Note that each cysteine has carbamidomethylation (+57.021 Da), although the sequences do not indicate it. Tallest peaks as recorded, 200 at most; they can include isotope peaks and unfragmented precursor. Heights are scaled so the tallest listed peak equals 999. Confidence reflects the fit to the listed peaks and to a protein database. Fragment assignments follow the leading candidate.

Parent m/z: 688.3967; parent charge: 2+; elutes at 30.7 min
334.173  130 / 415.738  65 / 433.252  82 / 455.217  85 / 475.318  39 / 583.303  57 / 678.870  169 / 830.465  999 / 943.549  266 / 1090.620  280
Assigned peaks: 830.465 [y7], 1090.620 [y9], 943.549 [y8], 455.217 [int. PEEV], 433.252 [b4], 415.738 [y7++], 475.318 [y4]
Hits: {"VSVFLPEEVKTK": 0.90}
Mods: none
Monoisotopic mass: 1374.7759 Da
Matched intensity: 84%
Cleavages seen: 4 of 11
Neutral mass: 1374.779 Da
Order not fixed by the main ion series: V1-V3, P6-E8, V9-K12

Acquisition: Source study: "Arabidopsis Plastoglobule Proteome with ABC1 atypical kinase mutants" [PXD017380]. Derived from Arabidopsis thaliana. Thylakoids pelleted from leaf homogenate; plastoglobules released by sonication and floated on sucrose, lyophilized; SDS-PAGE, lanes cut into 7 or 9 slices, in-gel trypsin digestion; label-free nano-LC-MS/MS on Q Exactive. Peptides were generated by digestion with trypsin. Source instrument: Q Exactive.